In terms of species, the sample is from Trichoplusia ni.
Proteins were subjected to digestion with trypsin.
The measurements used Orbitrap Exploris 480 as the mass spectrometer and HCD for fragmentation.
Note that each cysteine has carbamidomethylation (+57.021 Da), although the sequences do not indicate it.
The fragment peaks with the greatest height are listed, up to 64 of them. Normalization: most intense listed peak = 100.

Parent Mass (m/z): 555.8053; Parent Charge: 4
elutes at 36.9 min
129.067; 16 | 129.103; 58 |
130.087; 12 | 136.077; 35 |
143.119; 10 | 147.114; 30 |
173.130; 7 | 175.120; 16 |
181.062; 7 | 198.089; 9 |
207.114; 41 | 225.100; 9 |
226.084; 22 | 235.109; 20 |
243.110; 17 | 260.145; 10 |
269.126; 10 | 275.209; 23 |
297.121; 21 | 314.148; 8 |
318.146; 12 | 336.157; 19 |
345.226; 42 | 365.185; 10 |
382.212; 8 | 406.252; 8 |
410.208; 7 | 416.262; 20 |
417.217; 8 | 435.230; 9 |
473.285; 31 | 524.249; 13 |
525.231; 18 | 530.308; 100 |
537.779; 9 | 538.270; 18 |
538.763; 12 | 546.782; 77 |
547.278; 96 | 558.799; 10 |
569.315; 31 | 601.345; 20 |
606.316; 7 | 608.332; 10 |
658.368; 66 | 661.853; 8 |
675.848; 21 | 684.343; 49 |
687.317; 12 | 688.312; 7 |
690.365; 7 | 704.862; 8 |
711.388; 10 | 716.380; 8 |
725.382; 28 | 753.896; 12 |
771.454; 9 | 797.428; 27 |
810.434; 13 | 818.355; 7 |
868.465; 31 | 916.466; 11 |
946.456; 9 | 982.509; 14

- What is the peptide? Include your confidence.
  #1 AYTVVDHKHDALVIGAGGAGLR: probable, 90%

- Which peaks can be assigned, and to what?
    136.077 immonium Y
  175.120 y1
  207.114 a2
  235.109 b2
  243.110 GAGG internal
  318.146 b3-H2O
  336.157 b3
  345.226 y3
  416.262 y4
  417.217 b4-H2O
  435.230 b4
  473.285 y5
  530.308 y6
  601.345 y7
  658.368 y8
  675.848 b12(2+)
  716.380 b13-H2O(2+)
  725.382 b13(2+)
  771.454 y9
  810.434 b15(2+)

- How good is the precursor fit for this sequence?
  m/z (calc) = 555.8026; error = +4.9 ppm.

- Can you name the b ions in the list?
  b2, b3, b4, b12, b13 and b15.

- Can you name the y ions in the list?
  y1, y3, y4, y5, y6, y7, y8 and y9.

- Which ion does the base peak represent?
  m/z 530.308 is y6: the last 6 residues (GGAGLR), charge 1+.